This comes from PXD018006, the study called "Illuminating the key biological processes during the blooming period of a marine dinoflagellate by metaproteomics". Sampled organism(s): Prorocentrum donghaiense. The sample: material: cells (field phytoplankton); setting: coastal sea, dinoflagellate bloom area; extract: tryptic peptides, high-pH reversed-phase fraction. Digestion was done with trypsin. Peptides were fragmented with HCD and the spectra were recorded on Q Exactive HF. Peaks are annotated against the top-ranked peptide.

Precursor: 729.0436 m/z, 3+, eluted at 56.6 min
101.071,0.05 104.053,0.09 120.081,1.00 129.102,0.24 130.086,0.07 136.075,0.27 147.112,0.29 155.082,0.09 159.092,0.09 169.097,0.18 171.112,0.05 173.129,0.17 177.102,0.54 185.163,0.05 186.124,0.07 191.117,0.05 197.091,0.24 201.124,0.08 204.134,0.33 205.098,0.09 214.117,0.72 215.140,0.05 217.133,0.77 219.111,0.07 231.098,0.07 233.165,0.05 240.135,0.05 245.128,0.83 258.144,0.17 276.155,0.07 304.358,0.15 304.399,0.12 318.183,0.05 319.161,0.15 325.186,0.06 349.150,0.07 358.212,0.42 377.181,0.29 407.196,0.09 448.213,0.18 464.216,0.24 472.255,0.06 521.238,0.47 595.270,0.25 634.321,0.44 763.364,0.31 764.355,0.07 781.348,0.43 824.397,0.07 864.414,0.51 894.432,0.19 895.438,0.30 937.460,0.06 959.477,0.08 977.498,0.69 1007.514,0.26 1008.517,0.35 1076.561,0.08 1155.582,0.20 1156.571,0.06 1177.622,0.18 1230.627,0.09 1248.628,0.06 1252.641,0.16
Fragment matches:
147.112,y1 +K
276.155,y2 +E
407.196,y3 +M
464.216,y4 +G
521.238,y5 +G
634.321,y6 +I
763.364,y7 +E
864.414,y8 +T
977.498,y9 +L
1076.561,y10 +V
1177.622,y11 +T
1248.628,y12 +A
214.117,b2 +VN
377.181,b3 +Y
448.213,b4 +A
824.397,b8
937.460,b9 +L
1008.517,b10 +A
129.102,y1-H2O
130.086,y1-NH3
258.144,y2-H2O
959.477,y9-H2O
1230.627,y12-H2O
197.091,b2-NH3
186.124,a2
171.112,GL internal
173.129,TV-CO internal
177.102,FG-CO internal
191.117,AF-CO internal
201.124,TV internal
205.098,FG internal
215.140,LT internal
219.111,AF internal
231.098,TE internal
318.183,FGL internal
349.150,NYA internal
104.053,imm(M)
120.081,imm(F)
136.075,imm(Y)
Putative peptide: VNYATAFGLATVLTEIGGMEK - 0.99
Modifications: none; Formula: C98H157N23O31S; Monoisotopic mass: 2184.1137 Da; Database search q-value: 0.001; Order not shown by the fragments: V1-N2, T5-G8